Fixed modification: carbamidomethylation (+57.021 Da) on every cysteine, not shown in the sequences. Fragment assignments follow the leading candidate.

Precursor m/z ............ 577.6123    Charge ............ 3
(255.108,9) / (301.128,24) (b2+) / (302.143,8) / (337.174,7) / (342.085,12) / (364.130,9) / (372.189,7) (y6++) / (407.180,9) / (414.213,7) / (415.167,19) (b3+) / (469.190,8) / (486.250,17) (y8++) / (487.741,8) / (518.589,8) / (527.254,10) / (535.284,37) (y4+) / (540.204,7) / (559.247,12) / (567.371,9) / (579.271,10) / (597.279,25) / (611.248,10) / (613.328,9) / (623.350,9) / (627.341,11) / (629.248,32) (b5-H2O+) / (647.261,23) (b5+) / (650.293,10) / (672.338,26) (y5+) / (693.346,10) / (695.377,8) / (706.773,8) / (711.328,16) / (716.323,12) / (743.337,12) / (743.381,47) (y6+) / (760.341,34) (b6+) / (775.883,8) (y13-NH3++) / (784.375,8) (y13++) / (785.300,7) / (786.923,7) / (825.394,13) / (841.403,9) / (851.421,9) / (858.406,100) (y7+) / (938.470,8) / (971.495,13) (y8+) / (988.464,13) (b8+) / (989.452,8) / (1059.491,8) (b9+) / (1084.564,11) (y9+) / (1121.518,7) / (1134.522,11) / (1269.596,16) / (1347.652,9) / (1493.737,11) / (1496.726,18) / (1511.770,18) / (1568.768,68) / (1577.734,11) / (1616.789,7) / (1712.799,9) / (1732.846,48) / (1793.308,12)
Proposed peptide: YHNMTLLDAHTWTK (0.99)
Mods: none | Chemical formula: C78H115N21O22S | Monoisotopic mass: 1729.8246 Da | Matched intensity: 42% | Bonds covered: 9 of 13 | Species: Mus musculus | Stretches of unproven order: M4-T5, T11-K14

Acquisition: The sample analysed here came from Mus musculus. Conditions of this sample: material: sperm from caudal epididymis; time: 8 weeks old; multiplexed genotypes: Tmem232 knockout and wild type. Digestion enzyme: trypsin. Source instrument: timsTOF Pro. These are deconvoluted peaks, so an ion of higher charge, the precursor included, can appear at its 1+ m/z.